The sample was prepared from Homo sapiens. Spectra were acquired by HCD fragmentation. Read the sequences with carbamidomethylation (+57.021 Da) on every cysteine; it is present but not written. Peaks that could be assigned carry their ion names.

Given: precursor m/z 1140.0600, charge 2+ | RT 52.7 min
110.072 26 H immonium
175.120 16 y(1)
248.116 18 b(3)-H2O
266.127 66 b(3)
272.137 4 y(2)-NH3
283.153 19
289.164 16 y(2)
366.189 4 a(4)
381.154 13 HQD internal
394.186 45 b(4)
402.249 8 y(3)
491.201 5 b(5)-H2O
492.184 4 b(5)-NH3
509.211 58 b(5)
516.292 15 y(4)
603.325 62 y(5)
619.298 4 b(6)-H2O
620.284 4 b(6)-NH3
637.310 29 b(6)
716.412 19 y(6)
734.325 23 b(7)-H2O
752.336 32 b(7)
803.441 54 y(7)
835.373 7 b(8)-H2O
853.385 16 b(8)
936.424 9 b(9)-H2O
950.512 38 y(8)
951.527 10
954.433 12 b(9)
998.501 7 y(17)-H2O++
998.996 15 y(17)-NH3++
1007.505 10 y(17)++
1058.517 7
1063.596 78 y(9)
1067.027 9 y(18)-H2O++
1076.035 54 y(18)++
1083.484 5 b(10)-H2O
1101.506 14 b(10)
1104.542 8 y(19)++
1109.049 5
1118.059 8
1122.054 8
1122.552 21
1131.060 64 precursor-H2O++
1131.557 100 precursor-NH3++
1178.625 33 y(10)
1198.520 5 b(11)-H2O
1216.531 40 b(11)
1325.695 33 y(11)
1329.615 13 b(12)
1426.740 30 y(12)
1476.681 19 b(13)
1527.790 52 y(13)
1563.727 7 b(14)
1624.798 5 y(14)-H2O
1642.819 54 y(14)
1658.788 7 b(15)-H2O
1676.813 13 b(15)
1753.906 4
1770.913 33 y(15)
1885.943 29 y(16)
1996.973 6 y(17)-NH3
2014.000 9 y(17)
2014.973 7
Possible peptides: {"AGHQDKDTTFDLFSISNINR": "high"}
PTMs: none
Elemental formula: C98H151N29O34
Calculated monoisotopic mass: 2278.0978 Da
Mass error: +3.3 ppm
Share of listed intensity explained: 94%
Cleavages seen: 19 of 19
Source protein: Thrombospondin-2 (THBS2, P35442)